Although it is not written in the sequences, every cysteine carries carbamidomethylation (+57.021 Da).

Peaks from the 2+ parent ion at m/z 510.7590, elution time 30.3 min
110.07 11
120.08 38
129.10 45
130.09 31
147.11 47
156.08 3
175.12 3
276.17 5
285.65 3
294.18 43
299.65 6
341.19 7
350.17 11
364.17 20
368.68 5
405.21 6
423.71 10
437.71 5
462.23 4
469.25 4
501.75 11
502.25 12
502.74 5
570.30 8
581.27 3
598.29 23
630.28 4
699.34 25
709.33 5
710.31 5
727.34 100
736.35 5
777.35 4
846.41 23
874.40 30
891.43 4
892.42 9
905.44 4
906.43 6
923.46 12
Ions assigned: 147.11 y1, 294.18 y2, 923.46 y7, 462.23 y7^2+, 341.19 b3, 469.25 b4, 598.29 b5, 299.65 b5^2+, 727.34 b6, 364.17 b6^2+, 874.40 b7, 437.71 b7^2+, 129.10 y1-18, 130.09 y1-17, 276.17 y2-18, 405.21 y3-18, 905.44 y7-18, 906.43 y7-17, 581.27 b5-17, 709.33 b6-18, 710.31 b6-17, 570.30 a5, 699.34 a6, 846.41 a7, 501.75 p-18^2+, 502.25 p-17^2+, 120.08 F immonium
First choice: PSRQEEFK
Est. probability: 99%
Other contenders: none found
Intensity explained: 87%; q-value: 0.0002; Order not shown by the fragments: S2-R3

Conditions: Proteolysis was carried out with trypsin. Instrument used: Orbitrap Exploris 480. Fragmentation used: HCD.